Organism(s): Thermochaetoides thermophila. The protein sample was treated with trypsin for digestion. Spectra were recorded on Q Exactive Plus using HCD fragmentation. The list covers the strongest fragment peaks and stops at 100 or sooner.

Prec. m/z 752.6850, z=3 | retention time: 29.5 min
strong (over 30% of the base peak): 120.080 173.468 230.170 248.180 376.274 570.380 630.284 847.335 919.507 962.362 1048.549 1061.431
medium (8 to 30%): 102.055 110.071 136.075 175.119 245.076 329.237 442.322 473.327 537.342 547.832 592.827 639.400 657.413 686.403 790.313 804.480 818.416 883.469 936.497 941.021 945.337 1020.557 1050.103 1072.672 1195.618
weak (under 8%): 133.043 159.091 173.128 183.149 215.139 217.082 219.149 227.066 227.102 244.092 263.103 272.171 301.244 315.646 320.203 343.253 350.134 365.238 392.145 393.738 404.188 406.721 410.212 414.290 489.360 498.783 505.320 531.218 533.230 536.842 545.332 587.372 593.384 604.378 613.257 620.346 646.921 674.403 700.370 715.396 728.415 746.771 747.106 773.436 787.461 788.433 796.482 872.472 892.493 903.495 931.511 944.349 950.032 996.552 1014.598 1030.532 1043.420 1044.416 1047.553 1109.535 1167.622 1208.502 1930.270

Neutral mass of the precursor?
2255.033 Da = 3 × (m/z − 1.00728).

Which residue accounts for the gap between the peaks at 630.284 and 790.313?
Peak-to-peak difference 160.029; matches cysteine (C) with carbamidomethylation, residue mass 160.031.

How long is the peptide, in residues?
17 residues in total.

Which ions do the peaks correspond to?
102.055: imm E
120.080: imm F
133.043: imm C(cam)
175.119: y1+
217.082: int. DE-CO
227.066: int. DE-H2O
227.102: int. PE
230.170: tag ion
244.092: int. EN
245.076: int. DE
263.103: int. FD
301.244: a1+
315.646: y5++
329.237: b1+
350.134: int. SFD
392.145: int. FDE
404.188: y3+
442.322: b2+
531.218: y9++
533.230: y4+
570.380: b3+
613.257: y5-NH3+
630.284: y5+
639.400: b4-H2O+
657.413: b4+
787.461: b5-NH3+
790.313: y6+
804.480: b5+
847.335: y7+
919.507: b6+
944.349: y8-H2O+
945.337: y8-NH3+
962.362: y8+
1020.557: a7+
1030.532: b7-H2O+
1043.420: y9-H2O+
1044.416: y9-H2O+ M+1
1048.549: b7+
1061.431: y9+
1167.622: a8+
1195.618: b8+
1208.502: y10+

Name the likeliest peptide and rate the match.
[+229.1629]-VIQSFDEFVN[+0.9840]GC[+57.0215]PENDR
Confidence in the match: almost certain
Not ruled out: none close

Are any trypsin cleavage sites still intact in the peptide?
Zero missed sites.

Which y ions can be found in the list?
y1, y3, y4, y5, y6, y7, y8, y9 and y10.

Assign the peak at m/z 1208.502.
m/z 1208.502 = y10+; the last 10 residues (FVNGCPENDR), charge 1+.

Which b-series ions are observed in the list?
b1, b2, b3, b4, b5, b6, b7 and b8.